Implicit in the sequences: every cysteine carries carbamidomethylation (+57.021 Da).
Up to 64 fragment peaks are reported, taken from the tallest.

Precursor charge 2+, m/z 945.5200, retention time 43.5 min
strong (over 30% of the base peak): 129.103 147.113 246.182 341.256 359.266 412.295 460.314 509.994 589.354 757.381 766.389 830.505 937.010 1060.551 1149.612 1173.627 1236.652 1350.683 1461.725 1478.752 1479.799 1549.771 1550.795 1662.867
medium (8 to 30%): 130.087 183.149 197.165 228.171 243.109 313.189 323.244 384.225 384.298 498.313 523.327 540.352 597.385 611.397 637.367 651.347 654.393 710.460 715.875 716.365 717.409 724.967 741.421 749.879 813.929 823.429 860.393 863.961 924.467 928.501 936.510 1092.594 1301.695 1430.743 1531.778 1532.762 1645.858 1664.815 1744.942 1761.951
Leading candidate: KVLAQNSGFDLQETLVK
Est. probability: 0.99
Competing matches: n/a
Mods: none; Molecular formula: C84H140N22O27; Calculated mass: 1889.0258 Da; Source protein: T-complex protein 1 subunit zeta (CCT6A, P40227); Species: Homo sapiens; Precursor neutral mass: 1889.025 Da; Residues whose order the peaks leave open: F9-D10
Assigned peaks: y1-H2O = 129.103, y12 = 1350.683, parent-NH3++ = 937.010, y10 = 1149.612, y11 = 1236.652, y14 = 1549.771, b10 = 1060.551, y4 = 460.314, y7 = 830.505, y2 = 246.182, y1 = 147.113, b4 = 412.295, b14++ = 766.389, b3 = 341.256, y15 = 1662.867, b14-H2O++ = 757.381, y3 = 359.266, y13-NH3 = 1461.725, y5 = 589.354, b11 = 1173.627, y13 = 1478.752, b6 = 654.393, parent-H2O++ = 936.510, b3-H2O = 323.244, b5-NH3 = 523.327, b5 = 540.352, b9-NH3 = 928.501, b7 = 741.421, b14 = 1531.778, b2 = 228.171, y1-NH3 = 130.087, y6 = 717.409, y9 = 1092.594, b15-H2O++ = 813.929, y16 = 1761.951, b6-NH3 = 637.367, y16-NH3 = 1744.942, y15-NH3++ = 823.429, LAQ internal = 313.189, y15-NH3 = 1645.858, b16-NH3++ = 863.961, b13 = 1430.743, a4 = 384.298, b13++ = 715.875, b12 = 1301.695, QN internal = 243.109, b12++ = 651.347, y14-NH3 = 1532.762

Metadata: The material is from Homo sapiens. MS/MS fragmentation: HCD.